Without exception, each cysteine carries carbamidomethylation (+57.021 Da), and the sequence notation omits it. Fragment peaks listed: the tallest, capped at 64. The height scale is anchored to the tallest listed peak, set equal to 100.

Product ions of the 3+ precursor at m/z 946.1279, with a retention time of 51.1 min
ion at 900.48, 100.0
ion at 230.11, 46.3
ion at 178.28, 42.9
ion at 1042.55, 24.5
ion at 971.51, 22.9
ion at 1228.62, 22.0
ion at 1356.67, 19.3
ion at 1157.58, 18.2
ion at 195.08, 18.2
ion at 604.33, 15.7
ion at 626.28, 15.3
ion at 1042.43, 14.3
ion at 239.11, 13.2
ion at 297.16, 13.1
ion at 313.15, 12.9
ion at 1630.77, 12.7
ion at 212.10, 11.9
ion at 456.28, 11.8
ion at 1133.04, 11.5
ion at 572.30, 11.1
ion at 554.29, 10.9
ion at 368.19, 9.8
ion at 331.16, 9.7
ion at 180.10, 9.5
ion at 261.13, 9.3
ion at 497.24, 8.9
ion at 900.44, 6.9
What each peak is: 604.33 y5 | 900.48 y8 | 971.51 y9 | 1042.55 y10 | 1157.58 y11 | 1228.62 y12 | 1356.67 y14 | 1133.04 y22++ | 230.11 b2 | 331.16 b3 | 572.30 b6 | 212.10 b2-H2O | 313.15 b3-H2O | 554.29 b6-H2O | 261.13 int IM(+15.99) | 297.16 int PAQ | 368.19 int APAQ | 497.24 int PAQAE | 626.28 int PAQAEE
Leading candidate: TQTGALIM(+15.99)IFDSADGAADAAPAQAEEKK
Posterior probability: 90%
Elemental formula: C120H194N32O45S
Monoisotopic mass: 2835.3597 Da
Precursor mass error: +0.8 ppm
Explained intensity: 75%
Backbone bonds with an ion: 10 of 27
From protein: Dihydrolipoyllysine-residue acetyltransferase component of pyruvate dehydrogenase complex (aceF, P06959)
Species: Escherichia coli
Residues whose order the peaks leave open: T1-Q2, G4-L6, I7-D14, G15-A16, P21-Q23, A24-K28

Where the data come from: Organism: Escherichia coli. The study develops and validates false-discovery-rate estimation for protein-protein interactions identified by crosslinking mass spectrometry in E. coli. In this dataset, complexes affinity-purified from E. coli K12 strains with endogenously SPA-tagged RpoB, NusG or YacL were crosslinked with the photoactivatable crosslinker sulfo-SDA. Crosslinked peptides were separated by size exclusion and acquired per fraction in duplicate injections to map the binding site of YacL on RNA polymerase. Experimental condition: run type: fraction series; strain: K12; material: affinity pull-down eluate from cell lysate; genotype: SPA-tagged yacL; treatment: anti-FLAG pull-down, bait YacL; extract: sulfo-SDA crosslinked tryptic peptides, peptide size exclusion fraction; fraction: SEC fraction 07. The enzyme used for digestion was trypsin. Instrument: Orbitrap Fusion Lumos.